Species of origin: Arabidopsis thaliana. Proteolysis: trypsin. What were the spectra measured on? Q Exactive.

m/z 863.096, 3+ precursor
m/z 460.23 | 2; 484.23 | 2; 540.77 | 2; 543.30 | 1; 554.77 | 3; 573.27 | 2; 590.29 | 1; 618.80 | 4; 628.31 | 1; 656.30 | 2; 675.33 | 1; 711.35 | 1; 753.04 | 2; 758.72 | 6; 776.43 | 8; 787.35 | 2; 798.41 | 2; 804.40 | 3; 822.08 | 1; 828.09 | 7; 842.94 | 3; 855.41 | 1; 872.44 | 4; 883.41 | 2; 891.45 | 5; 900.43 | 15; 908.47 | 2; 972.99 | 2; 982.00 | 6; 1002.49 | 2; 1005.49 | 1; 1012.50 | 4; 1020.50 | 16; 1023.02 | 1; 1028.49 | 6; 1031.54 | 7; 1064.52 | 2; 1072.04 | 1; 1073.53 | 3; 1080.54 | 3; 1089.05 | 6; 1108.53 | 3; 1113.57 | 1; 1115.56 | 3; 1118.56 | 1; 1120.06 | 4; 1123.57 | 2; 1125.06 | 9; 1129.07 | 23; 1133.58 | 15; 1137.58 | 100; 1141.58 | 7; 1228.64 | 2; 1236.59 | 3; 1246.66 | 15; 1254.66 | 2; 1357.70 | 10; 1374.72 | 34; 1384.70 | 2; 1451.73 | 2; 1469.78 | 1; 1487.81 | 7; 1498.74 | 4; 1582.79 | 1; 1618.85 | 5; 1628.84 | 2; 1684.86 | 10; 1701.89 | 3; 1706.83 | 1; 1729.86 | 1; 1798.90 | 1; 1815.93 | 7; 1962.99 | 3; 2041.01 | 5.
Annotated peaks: y7 at 776.43 | y8 at 891.45 | y9 at 1020.50 | y10 at 1133.58 | y11 at 1246.66 | y12 at 1374.72 | y13 at 1487.81 | y14 at 1618.85 | b19++ at 1120.06 | y9-H2O at 1002.49 | y10-H2O at 1115.56 | y12-NH3 at 1357.70 | internal PDVFN at 573.27
Peptide candidates:
1) [+57.0215]-AHPDVFNMMLQILEDGRLTDSK (20%)
2) AHPDVFNM[+57.0215]MLQILEDGRLTDSK (10%)
3) AHPD[+57.0215]VFNMMLQILEDGRLTDSK (5%)
The site of the modification is ambiguous.
Neutral mass: 2586.266 Da